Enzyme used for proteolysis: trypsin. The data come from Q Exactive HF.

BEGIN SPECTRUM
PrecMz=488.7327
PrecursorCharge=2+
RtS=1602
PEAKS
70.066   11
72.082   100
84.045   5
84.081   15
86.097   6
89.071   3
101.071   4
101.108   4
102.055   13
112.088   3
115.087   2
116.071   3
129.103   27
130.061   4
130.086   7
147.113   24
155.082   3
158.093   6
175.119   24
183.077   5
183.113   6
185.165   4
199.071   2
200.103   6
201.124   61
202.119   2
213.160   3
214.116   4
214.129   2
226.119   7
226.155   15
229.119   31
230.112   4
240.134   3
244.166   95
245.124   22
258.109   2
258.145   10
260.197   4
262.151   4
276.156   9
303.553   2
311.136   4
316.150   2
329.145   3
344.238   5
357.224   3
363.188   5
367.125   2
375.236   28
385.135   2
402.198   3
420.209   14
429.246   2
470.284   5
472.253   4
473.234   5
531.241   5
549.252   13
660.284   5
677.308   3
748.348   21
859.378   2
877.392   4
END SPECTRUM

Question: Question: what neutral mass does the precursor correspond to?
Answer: That works out to 975.451 Da: (m/z − 1.00728) × 2.

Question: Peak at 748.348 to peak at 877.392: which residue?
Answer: Gap: 129.044 | Match: glutamate (E) | Residue mass: 129.043

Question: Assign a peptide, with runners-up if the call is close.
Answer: VEAQEGSEK (confidence 0.99)

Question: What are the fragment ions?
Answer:
72.082: imm V
84.045: imm E-H2O
84.081: imm K-NH3
101.071: imm Q
101.108: imm K
102.055: imm E
129.103: y1-H2O
130.086: y1-NH3
147.113: y1
200.103: AQ internal
201.124: a2
229.119: b2
230.112: QE-CO internal
258.109: QE internal
258.145: y2-H2O
276.156: y2
311.136: EAQ-H2O internal
329.145: EAQ internal
363.188: y3
402.198: y4-H2O
420.209: y4
531.241: y5-H2O
549.252: y5
660.284: y6-NH3
677.308: y6
748.348: y7
859.378: y8-H2O
877.392: y8

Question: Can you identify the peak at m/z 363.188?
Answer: Assignment for m/z 363.188: y3, i.e. the last 3 residues (SEK), charge 1+.

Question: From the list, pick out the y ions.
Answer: y1, y2, y3, y4, y5, y6, y7 and y8.